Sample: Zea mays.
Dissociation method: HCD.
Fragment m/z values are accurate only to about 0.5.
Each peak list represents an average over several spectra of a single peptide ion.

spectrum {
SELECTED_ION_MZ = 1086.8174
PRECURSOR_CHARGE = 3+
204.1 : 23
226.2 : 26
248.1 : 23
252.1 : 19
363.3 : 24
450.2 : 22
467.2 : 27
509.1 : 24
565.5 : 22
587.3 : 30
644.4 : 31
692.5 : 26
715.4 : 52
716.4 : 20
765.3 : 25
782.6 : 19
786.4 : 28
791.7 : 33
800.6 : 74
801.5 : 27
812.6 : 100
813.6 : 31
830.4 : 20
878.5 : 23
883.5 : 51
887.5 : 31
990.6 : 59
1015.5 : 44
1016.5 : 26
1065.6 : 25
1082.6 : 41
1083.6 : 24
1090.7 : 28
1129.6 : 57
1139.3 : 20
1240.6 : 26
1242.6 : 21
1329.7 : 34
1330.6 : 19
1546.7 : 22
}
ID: HNEGAGSTENSSSVGNALSESLN[Deamidated]GATAAGHSDTK (tentative); HNEGAGSTENSSSVGN[Deamidated]ALSESLNGATAAGHSDTK (doubtful); HNEGAGSTEN[Deamidated]SSSVGNALSESLNGATAAGHSDTK (doubtful)
Same sequence; the site is what is uncertain.
Marked peaks, assuming the first: 800.6 b17 2+; 715.4 y7; 883.5 b9; 1015.5 y11; 644.4 y6; 887.5 y9; 587.3 y5; 786.4 y8; 1240.6 b13-H2O; 1016.5 y11 13C; 363.3 y3; 248.1 y2; 1546.7 y16; 450.2 y4; 716.4 y7 13C; 830.4 y17 2+; 252.1 b2